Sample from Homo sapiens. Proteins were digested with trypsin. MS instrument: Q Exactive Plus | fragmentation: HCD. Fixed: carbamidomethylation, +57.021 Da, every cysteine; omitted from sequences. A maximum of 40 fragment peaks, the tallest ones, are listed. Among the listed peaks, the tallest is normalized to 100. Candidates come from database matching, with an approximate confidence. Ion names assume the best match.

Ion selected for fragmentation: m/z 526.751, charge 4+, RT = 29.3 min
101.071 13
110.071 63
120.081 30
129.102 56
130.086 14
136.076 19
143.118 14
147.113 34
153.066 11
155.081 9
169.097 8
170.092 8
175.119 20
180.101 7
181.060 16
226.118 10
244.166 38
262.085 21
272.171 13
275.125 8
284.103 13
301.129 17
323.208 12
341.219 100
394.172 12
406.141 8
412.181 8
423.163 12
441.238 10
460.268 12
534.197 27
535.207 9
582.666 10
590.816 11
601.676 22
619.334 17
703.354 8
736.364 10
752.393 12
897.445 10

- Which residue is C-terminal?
  Lysine, symbol K.

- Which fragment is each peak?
  y(1) +K 147.11, y(2) +P 244.17, y(3) +P 341.22, y(6) +HHH 752.39, y(10)++ 590.82, y(11)++ +G 619.33, y(13)++ +SM(ox) 736.36, b(2) +NM(ox) 262.09, b(4) +SG 406.14, b(5) +Q 534.20, y(1)-H2O 129.10, y(1)-NH3 130.09, y(3)-H2O 323.21, y(4)-H2O 460.27, internal GP 155.08, internal PA 169.10, internal GPA 226.12, internal HH 275.13, internal HHH 412.18, imm(Q) 101.07, imm(H) 110.07, imm(F) 120.08

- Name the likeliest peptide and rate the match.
  NM(ox)SGQVSM(ox)GPAFIHHHPPK
Estimated confidence: near certain, 99%
Runners-up: n/a